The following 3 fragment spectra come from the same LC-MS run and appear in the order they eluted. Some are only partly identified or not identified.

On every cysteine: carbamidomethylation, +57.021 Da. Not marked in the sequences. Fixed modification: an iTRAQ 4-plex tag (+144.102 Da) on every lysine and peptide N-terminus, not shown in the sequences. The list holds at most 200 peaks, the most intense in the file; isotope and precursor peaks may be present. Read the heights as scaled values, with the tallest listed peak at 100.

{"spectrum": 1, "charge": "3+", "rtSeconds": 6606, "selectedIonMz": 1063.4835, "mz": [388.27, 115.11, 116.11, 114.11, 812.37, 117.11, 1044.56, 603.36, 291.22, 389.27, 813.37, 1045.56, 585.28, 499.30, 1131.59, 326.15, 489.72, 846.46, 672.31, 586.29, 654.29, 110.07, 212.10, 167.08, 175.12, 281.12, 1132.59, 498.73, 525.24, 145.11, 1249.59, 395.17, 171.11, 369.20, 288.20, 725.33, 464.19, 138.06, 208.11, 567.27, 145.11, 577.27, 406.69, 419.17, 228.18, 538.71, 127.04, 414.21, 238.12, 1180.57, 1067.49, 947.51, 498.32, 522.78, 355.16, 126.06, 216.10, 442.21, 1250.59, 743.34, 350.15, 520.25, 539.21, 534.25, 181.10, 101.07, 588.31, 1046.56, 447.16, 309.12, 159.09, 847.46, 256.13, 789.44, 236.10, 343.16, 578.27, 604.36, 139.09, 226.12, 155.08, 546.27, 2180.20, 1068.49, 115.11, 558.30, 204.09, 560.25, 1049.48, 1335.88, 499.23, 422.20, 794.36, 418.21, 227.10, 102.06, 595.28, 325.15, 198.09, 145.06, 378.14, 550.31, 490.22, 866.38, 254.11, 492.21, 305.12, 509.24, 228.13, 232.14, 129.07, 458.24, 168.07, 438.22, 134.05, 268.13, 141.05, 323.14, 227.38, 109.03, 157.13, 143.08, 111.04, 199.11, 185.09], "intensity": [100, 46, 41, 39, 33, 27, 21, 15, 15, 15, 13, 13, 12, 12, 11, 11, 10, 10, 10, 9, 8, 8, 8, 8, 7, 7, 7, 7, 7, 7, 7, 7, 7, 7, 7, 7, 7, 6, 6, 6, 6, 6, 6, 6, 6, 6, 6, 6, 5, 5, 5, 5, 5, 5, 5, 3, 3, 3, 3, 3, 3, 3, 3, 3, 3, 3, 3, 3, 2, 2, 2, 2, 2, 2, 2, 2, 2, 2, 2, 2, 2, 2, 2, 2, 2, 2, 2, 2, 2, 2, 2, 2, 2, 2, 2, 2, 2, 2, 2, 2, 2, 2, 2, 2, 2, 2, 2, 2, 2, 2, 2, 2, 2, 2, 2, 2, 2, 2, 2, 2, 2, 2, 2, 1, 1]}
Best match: SHSESAS[+79.9663]PSALSSS[+79.9663]PNNLSPTGWSQPK
Match probability: 60%
Also possible: SHSESAS[+79.9663]PSALSS[+79.9663]SPNNLSPTGWSQPK 20%; SHSESAS[+79.9663]PSALS[+79.9663]SSPNNLSPTGWSQPK 15%
Too few site-determining ions to place the modification firmly.
Protein match: RAF proto-oncogene serine/threonine-protein kinase (Raf1, Q99N57)
Protein positions: 283-309
Peaks accounted for (top candidate):
- 388.27: y2
- 115.11: tag reporter
- 116.11: tag reporter
- 114.11: tag reporter
- 812.37: b7-98
- 117.11: tag reporter
- 1044.56: y8
- 603.36: y4
- 291.22: y1
- 389.27: y2+i
- 813.37: b7-98+i
- 1045.56: y8+i
- 585.28: b4
- 499.30: y3-17
- 1131.59: y9
- 326.15: internal PNN
- 846.46: y6
- 672.31: b5
- 654.29: b5-18
- 110.07: Imm-H
- 212.10: internal PN
- 167.08: internal PS-18
- 1132.59: y9+i
- 498.73: b9-98(2+)
- 171.11: internal PT-28
- 369.20: b2
- 725.33: b6-18
- 567.27: b4-18
- 145.11: tag ion
- 406.69: b7-98(2+)
- 538.71: b9-18(2+)
- 238.12: internal PSA-18
- 1180.57: b11-98
- 1067.49: b10-98
- 947.51: y7
- 498.32: y3-18
- 522.78: y8(2+)
- 216.10: internal SQ
- 442.21: internal PTGW
- 743.34: b6
- 539.21: b9-18(2+)+i
- 534.25: b10-98(2+)
- 181.10: internal PT-18
- 101.07: Imm-Q
- 1046.56: y8+2i
- 159.09: Imm-W
- 847.46: y6+i
- 256.13: internal PSA
- 789.44: y5
- 343.16: internal SPTG
- 604.36: y4+i
- 226.12: internal QP
- 1068.49: b10-98+i
- 115.11: tag reporter
- 499.23: internal WSQP
- 102.06: Imm-E
- 198.09: internal SQ-18
- 228.13: internal NL
- 232.14: b1
- 438.22: b3-18
- 199.11: internal PT
- 185.09: internal PS

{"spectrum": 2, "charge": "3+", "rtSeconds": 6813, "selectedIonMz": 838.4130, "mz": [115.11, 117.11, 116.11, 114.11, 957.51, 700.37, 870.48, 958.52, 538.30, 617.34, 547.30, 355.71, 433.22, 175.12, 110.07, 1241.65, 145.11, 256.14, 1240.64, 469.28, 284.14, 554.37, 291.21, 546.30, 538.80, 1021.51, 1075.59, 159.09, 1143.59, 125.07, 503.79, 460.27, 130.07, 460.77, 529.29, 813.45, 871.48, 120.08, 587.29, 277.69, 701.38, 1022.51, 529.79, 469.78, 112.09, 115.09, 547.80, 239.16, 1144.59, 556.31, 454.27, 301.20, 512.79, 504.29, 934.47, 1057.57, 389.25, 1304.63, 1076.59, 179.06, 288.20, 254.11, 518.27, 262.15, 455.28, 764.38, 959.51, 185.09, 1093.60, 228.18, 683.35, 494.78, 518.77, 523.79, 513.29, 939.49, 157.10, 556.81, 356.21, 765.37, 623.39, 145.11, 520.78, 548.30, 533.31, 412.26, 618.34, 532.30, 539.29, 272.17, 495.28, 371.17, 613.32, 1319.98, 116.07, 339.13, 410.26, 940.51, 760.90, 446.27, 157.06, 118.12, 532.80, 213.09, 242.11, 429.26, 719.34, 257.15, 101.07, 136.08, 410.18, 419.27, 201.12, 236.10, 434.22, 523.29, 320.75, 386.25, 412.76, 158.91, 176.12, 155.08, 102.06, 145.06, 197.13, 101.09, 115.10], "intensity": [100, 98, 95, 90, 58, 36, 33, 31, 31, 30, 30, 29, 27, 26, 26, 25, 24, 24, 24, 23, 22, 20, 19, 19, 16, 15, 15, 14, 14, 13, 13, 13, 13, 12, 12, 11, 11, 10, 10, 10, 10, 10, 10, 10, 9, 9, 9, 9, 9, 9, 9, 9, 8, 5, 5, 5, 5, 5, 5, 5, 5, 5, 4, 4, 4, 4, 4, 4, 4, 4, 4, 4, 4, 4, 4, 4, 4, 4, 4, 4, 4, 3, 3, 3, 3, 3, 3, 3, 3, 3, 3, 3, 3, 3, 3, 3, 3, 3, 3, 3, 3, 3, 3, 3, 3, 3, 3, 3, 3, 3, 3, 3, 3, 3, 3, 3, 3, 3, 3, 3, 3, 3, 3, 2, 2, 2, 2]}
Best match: HKSS[+79.9663]LNSSPWSGLM[+15.9949]ALGNSR
Match probability: 70%
Also possible: HKS[+79.9663]SLNSSPWSGLM[+15.9949]ALGNSR 25%
Too few site-determining ions to place the modification firmly.
Protein match: Dolichyl-diphosphooligosaccharide--protein glycosyltransferase subunit STT3B (Stt3b, Q3TDQ1)
Protein positions: 11-30
Peaks accounted for (top candidate):
- 115.11: tag reporter
- 117.11: tag reporter
- 116.11: tag reporter
- 114.11: tag reporter
- 957.51: y10-64
- 700.37: y7-64
- 870.48: y9-64
- 958.52: y10-64+i
- 617.34: y6
- 355.71: b4-98(2+)
- 433.22: y4
- 175.12: y1
- 110.07: Imm-H
- 1241.65: y12-64+i
- 145.11: tag ion
- 1240.64: y12-64
- 469.28: b6-98(2+)
- 554.37: b2
- 546.30: y5
- 1021.51: y10
- 159.09: Imm-W
- 1143.59: y11-64
- 813.45: y8-64
- 871.48: y9-64+i
- 277.69: b2(2+)
- 701.38: y7-64+i
- 1022.51: y10+i
- 469.78: b6-98(2+)+i
- 112.09: Imm-R-17
- 1144.59: y11-64+i
- 556.31: b8-98(2+)
- 512.79: b7-98(2+)
- 934.47: y9
- 1304.63: y12
- 518.27: b6(2+)
- 262.15: y2
- 764.38: y7
- 959.51: y10-64+2i
- 518.77: b6(2+)+i
- 513.29: b7-98(2+)+i
- 556.81: b8-98(2+)+i
- 356.21: b4-98(2+)+i
- 623.39: b3-18
- 412.26: b5-98(2+)
- 618.34: y6+i
- 371.17: internal SPW
- 118.12: tag reporter+i
- 434.22: y4+i
- 412.76: b5-98(2+)+i
- 176.12: y1+i

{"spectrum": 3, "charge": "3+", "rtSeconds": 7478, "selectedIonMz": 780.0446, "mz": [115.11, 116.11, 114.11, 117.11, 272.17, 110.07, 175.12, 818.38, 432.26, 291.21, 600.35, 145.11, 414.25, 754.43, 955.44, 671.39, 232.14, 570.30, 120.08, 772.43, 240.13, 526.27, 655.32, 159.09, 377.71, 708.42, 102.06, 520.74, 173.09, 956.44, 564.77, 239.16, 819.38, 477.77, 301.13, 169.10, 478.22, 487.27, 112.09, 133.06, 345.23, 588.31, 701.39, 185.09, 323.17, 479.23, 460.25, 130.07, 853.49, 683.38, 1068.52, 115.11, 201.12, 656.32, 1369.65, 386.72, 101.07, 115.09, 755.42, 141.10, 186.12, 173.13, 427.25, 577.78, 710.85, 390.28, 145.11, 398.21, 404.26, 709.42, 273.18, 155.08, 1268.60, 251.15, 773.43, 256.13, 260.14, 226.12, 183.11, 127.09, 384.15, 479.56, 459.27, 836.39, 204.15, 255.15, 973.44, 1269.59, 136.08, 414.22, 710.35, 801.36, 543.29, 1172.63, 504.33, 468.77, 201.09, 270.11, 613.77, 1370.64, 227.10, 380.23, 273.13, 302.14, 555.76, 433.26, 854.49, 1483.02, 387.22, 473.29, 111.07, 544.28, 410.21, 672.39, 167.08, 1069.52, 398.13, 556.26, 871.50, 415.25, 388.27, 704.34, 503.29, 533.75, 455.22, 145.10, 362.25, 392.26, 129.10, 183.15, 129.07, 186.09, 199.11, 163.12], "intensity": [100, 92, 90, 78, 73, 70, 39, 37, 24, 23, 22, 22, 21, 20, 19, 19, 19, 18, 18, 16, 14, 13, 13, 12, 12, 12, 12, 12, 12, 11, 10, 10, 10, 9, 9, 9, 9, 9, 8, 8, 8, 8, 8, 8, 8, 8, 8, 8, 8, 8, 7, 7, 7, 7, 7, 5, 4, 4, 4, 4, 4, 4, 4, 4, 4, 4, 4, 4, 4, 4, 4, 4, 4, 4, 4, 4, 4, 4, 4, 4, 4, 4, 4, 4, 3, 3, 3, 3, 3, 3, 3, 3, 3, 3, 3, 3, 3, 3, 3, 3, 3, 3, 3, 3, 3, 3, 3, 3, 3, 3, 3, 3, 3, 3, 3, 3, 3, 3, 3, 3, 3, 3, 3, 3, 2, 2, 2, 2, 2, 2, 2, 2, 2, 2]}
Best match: SLSPAATVTAELHYEQGS[+79.9663]PR
Match probability: 99%
Modifications: phosphorylation on S18
Bond coverage: 10 of 19
Protein match: Phospholipid transfer protein C2CD2L (C2cd2l, Q80X80)
Protein positions: 394-413
Peaks accounted for:
- 115.11: tag reporter
- 116.11: tag reporter
- 114.11: tag reporter
- 117.11: tag reporter
- 272.17: y2
- 110.07: Imm-H
- 175.12: y1
- 818.38: y7-98
- 432.26: b3
- 600.35: b5
- 145.11: tag ion
- 414.25: b3-18
- 754.43: b7-18
- 955.44: y8-98
- 671.39: b6
- 232.14: b1
- 772.43: b7
- 240.13: internal PAA
- 526.27: y5-98
- 655.32: y6-98
- 102.06: Imm-E
- 173.09: internal AT
- 956.44: y8-98+i
- 819.38: y7-98+i
- 301.13: internal HY
- 169.10: internal PA
- 478.22: y8-98(2+)
- 112.09: Imm-R-17
- 345.23: b2
- 185.09: internal SP
- 853.49: b8-18
- 1068.52: y9-98
- 115.11: tag reporter
- 201.12: internal LS
- 656.32: y6-98+i
- 1369.65: y12-98
- 101.07: Imm-Q
- 755.42: b7-18+i
- 141.10: internal PA-28
- 173.13: internal LS-28
- 398.21: y4-98
- 404.26: a3
- 273.18: y2+i
- 155.08: internal AT-18
- 1268.60: y11-98
- 251.15: internal LH
- 773.43: b7+i
- 256.13: internal SPA
- 183.11: internal LS-18
- 204.15: a1
- 255.15: y2-17
- 1269.59: y11-98+i
- 136.08: Imm-Y
- 1172.63: b11
- 201.09: internal AE
- 1370.64: y12-98+i
- 273.13: internal HY-28
- 302.14: internal TAE
- 433.26: b3+i
- 854.49: b8-18+i
- 111.07: Imm-H+i
- 672.39: b6+i
- 167.08: internal SP-18
- 1069.52: y9-98+i
- 871.50: b8
- 415.25: b3-18+i
- 145.10: internal AT-28
- 186.09: internal QG

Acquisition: The sample material stems from Mus musculus. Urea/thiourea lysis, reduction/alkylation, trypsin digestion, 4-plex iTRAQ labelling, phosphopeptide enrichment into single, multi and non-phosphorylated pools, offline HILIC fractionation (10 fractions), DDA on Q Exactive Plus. Conditions of this sample: material: primary astrocytes; extract: singly phosphorylated peptides; fraction: 2. Peptides were produced with trypsin as the protease.